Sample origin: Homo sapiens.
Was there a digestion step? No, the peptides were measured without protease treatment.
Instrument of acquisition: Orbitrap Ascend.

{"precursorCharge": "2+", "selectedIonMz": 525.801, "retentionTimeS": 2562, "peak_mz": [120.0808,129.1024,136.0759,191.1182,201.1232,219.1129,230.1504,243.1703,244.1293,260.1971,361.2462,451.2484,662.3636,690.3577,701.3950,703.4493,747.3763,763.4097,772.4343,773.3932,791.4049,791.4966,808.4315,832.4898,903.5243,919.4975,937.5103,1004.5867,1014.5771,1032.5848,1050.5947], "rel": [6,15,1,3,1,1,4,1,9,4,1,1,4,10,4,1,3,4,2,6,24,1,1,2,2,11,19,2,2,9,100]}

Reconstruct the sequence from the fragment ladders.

With a charge of 2+, the precursor at m/z 525.801 amounts to 1049.587 Da as a neutral molecule.

y ions in order from the C-terminus, measured from water plus a proton (19.018):
y2 260.1971: +241.1793 = possibly K + L/I
y3 361.2462: +101.0491 = T
y? 703.4493: +342.2031 = an unresolved gap
y? 832.4898: +129.0405 = E
y? 903.5243: +71.0345 = A
Intact peptide (MH+) less the final y ion: 147.07 = F

In the b series, reading runs from the N-terminus and begins at a proton (1.007):
b2 219.1129: +218.1056 = possibly A + F
b? 690.3577: +471.2448 = an unresolved gap
b? 791.4049: +101.0472 = T
b? 919.4975: +128.0926 = K
Delta mass, final b ion to full peptide (MH+ minus water): 113.09 = L/I

That gives FAE<gap 342.2031>TKL; these steps do not settle the rest. Each L may be isoleucine.

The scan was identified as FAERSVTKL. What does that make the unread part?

RSV accounts for the 342.2031 gap (calc. 342.202).
Peptide mass: 1049.587 Da (calculated).

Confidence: 99%
Peak annotations: 1050.59 [precursor] | 791.40 [b7] | 919.50 [b8] | 690.36 [b6] | 120.08 [imm F] | 773.39 [b7-18] | 763.41 [a7] | 662.36 [a6] | 260.20 [y2] | 191.12 [a2] | 832.49 [y7] | 903.52 [y8] | 451.25 [b8-18^2+] | 361.25 [y3] | 219.11 [b2] | 703.45 [y6] | 243.17 [y2-17]